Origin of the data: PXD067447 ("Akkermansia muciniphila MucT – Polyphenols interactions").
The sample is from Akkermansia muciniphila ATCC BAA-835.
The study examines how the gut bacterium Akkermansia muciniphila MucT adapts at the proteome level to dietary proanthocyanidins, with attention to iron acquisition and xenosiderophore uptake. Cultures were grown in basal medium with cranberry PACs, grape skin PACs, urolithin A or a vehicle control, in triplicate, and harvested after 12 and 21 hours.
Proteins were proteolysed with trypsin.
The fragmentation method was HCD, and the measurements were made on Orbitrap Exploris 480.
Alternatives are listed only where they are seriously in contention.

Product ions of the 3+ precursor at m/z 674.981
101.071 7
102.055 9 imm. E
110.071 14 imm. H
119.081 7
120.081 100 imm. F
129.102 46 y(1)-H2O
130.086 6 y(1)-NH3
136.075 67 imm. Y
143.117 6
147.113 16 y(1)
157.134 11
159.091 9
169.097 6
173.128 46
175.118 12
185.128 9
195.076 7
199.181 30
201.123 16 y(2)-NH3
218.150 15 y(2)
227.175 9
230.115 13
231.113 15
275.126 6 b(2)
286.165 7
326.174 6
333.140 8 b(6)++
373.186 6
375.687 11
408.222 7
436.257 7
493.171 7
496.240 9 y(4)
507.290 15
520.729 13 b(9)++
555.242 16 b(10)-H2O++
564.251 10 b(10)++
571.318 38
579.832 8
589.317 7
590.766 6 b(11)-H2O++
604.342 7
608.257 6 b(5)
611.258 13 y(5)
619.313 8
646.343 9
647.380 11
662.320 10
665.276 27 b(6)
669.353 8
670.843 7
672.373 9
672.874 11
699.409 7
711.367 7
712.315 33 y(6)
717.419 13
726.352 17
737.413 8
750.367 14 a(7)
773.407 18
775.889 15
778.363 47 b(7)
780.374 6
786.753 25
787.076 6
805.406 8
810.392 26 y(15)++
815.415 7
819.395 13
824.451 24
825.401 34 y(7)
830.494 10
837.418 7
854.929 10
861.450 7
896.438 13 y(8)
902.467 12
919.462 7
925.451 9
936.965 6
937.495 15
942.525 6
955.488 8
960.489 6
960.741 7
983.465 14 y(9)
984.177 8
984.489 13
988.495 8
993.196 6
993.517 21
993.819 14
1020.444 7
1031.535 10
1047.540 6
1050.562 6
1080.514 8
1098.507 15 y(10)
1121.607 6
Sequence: HHEGFGLFDSALTDYDAK 99%
Modified residues: none
Theoretical neutral mass: 2021.9119 Da
Intensity explained: 43%
Backbone bonds with an ion: 14 of 17
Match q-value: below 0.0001
From protein: alpha-L-fucosidase (Amuc_0010, B2UL68)
Protein positions: 172-189
Order not fixed by the main ion series: G4-F5, Y15-D16